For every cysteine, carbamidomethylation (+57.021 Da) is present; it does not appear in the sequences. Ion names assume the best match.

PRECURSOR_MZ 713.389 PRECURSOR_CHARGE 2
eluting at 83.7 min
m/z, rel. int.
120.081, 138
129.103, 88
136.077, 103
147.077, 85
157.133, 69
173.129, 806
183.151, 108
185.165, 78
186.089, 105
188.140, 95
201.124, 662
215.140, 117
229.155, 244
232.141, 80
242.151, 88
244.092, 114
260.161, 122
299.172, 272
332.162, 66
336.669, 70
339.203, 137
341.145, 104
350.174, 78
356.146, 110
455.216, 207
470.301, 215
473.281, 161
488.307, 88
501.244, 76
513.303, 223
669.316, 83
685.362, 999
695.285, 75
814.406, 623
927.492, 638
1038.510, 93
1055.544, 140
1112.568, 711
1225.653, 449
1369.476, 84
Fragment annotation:
m/z 232.141: y2 +GR
m/z 473.281: y4 +QL
m/z 685.362: y6 +PD
m/z 814.406: y7 +E
m/z 927.492: y8 +I
m/z 1055.544: y9 +Q
m/z 1112.568: y10 +G
m/z 1225.653: y11 +L
m/z 201.124: b2 +TV
m/z 1038.510: y9-NH3
m/z 173.129: a2
m/z 186.089: GQ internal
m/z 242.151: QI internal
m/z 244.092: DQ internal
m/z 299.172: LGQ internal
m/z 341.145: PDQ internal
m/z 455.216: IEPD internal
Potential peptides:
1. TVLGQIEPDQLGR - 0.99
Modifications: none | Elemental formula: C61H104N18O21 | Theoretical neutral mass: 1424.7623 Da | Termini: one end was not made by the enzyme | Stretches of unproven order: T1-V2, P8-D9, Q10-L11, G12-R13

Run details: The sample material stems from Danio rerio. Enzyme: trypsin. Fragment spectra were generated by HCD and measured on Orbitrap Exploris 480.